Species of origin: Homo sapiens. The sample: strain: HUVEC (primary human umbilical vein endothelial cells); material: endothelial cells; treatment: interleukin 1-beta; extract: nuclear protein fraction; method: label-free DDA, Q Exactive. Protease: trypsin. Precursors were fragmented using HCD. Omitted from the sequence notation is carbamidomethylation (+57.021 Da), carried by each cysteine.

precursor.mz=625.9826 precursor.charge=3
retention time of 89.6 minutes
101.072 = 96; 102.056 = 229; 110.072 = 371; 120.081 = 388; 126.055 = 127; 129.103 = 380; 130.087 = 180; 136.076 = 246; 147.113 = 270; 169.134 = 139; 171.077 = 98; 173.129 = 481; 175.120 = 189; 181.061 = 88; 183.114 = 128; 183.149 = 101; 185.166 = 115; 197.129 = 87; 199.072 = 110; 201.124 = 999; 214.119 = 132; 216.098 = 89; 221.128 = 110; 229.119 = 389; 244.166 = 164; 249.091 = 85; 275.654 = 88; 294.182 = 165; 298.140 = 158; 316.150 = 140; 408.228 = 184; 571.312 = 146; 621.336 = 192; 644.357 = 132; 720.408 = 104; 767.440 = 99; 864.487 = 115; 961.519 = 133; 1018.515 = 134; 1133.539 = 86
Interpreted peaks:
mz,ion
147.113,y1
294.182,y2
408.228,y3
644.357,y5
1018.515,y9
1133.539,y10
229.119,b2
316.150,b3
129.103,y1-H2O
130.087,y1-NH3
298.140,b3-H2O
201.124,a2
214.119,int VN
216.098,int NT
102.056,E immonium
110.072,H immonium
120.081,F immonium
136.076,Y immonium
Peptide: VESLVNTN(deam)GGPYHVNFK [98%]
Explained intensity: 61%; Backbone bonds with an ion: 8 of 16; Protein's organism: Homo sapiens; Residues whose order the peaks leave open: V1-E2, L4-T7, G9-Y12, H13-V14